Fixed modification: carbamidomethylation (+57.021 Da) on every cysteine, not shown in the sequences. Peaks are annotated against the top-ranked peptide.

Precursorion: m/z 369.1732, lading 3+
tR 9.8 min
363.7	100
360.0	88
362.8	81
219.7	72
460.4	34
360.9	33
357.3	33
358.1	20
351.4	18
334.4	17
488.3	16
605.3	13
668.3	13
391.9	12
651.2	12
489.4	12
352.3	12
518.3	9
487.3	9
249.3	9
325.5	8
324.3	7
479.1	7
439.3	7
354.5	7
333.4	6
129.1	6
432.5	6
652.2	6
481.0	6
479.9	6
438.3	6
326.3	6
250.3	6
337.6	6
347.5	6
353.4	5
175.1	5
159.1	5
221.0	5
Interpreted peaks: y3(2+) = 219.7, y7(2+) = 460.4, y5(2+) = 334.4, b5 = 668.3, y6(2+) = 391.9, b5-NH3 = 651.2, b2 = 324.3, b3 = 439.3, b5-NH3 M+1 = 652.2, y3 = 438.3
Hits:
1) WHDNDYKK, probability 95%
Calculated mass: 1104.4989 Da; Cleavages seen: 4 of 7; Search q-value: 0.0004; Observed mass: 1104.498 Da; Stretches of unproven order: N4-D5, Y6-K8

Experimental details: The analysed material came from Magallana gigas. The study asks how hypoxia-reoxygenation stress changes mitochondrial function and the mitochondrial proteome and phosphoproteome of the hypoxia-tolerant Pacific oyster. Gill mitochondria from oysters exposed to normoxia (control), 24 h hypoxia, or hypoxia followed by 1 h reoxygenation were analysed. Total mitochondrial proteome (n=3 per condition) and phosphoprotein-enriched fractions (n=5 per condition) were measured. Experimental condition: material: gill mitochondria; extract: phosphoprotein-enriched mitochondrial proteins. Proteolytic enzyme: trypsin. Which fragmentation method? CID. Fragment masses are of low resolution, good to about 0.5 m/z.